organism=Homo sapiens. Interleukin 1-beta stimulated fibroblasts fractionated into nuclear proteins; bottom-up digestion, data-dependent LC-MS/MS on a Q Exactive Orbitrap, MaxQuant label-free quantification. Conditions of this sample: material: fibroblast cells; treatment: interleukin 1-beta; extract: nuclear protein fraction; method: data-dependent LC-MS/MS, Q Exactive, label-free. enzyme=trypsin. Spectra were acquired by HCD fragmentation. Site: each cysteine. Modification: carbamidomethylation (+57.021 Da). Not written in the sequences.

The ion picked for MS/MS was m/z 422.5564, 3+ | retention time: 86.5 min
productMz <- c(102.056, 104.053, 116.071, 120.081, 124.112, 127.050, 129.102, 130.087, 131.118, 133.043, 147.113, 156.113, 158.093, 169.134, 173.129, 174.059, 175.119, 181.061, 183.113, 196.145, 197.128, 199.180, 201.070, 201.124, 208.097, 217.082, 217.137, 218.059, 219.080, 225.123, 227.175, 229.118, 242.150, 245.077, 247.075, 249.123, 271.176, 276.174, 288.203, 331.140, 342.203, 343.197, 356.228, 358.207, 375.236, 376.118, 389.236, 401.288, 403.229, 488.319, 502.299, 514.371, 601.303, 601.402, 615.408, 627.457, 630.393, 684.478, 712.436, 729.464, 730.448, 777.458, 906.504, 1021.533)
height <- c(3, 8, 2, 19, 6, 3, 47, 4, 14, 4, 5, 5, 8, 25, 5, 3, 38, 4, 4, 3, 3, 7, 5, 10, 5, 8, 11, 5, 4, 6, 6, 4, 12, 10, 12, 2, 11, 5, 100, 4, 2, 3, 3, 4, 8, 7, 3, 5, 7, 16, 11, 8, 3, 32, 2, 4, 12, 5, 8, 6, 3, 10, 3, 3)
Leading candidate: IMDEFKVDIR
ID confidence: 0.99
Also possible: -
Modifications: none
Protein: Vigilin (HDLBP, Q00341)
Neutral mass: 1264.647 Da
Residues the ladder does not order: I1-M2
Peak labels: 102.056 (imm(E)), 104.053 (imm(M)), 120.081 (imm(F)), 158.093 (y1-NH3), 175.119 (y1), 201.124 (internal-DI-CO), 217.082 (internal-DE-CO), 217.137 (a2), 219.080 (internal-MD-CO), 229.118 (internal-DI), 245.077 (internal-DE), 247.075 (internal-MD), 271.176 (y2-NH3), 288.203 (y2), 343.197 (internal-KVD), 376.118 (internal-MDE), 389.236 (y6++), 403.229 (y3), 502.299 (y4), 630.393 (y5), 777.458 (y6), 906.504 (y7), 1021.533 (y8)